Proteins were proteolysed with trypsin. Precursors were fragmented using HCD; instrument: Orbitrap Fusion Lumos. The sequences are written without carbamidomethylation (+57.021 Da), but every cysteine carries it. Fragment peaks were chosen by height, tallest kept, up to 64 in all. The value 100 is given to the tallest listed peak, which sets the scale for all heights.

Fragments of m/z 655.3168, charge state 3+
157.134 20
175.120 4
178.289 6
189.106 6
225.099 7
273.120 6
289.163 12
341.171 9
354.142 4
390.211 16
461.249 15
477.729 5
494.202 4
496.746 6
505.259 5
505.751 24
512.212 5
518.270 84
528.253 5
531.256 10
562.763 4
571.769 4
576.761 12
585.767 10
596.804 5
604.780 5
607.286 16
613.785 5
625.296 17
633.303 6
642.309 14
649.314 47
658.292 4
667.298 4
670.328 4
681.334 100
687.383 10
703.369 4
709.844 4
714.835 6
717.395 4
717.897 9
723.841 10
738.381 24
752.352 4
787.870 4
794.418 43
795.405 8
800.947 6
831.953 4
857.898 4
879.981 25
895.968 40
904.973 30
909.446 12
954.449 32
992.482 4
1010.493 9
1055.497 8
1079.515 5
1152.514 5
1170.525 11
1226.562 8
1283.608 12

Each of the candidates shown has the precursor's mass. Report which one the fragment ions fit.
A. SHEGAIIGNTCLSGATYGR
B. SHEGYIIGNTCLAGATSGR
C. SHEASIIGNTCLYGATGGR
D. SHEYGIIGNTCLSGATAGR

Option C: SHEASIIGNTCLYGATGGR.

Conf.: almost certain, 99%
Peaks accounted for: y7 681.334, y6 518.270, prec-H2O³⁺ 649.314, y8 794.418, y9 954.449, b10²⁺ 505.751, b7 738.381, b6 625.296, b6-H2O 607.286, y4 390.211, y5 461.249, b12²⁺ 642.309, b11-H2O²⁺ 576.761, b9 909.446, b12 1283.608, y3 289.163, b11 1170.525, b13²⁺ 723.841, b11²⁺ 585.767, y7²⁺ 341.171, b10 1010.493, b8 795.405, y12 1226.562, y10 1055.497, b2 225.099, b10-H2O²⁺ 496.746, b12-H2O²⁺ 633.303, b13-H2O²⁺ 714.835, int. GNT 273.120, y10²⁺ 528.253, y9²⁺ 477.729, y12-H2O²⁺ 604.780, b11-H2O 1152.514, b5 512.212, y12²⁺ 613.785, b14²⁺ 752.352, y1 175.120, b17-H2O²⁺ 857.898, b3 354.142, y13²⁺ 670.328, b15²⁺ 787.870, b10-H2O 992.482, b5-H2O 494.202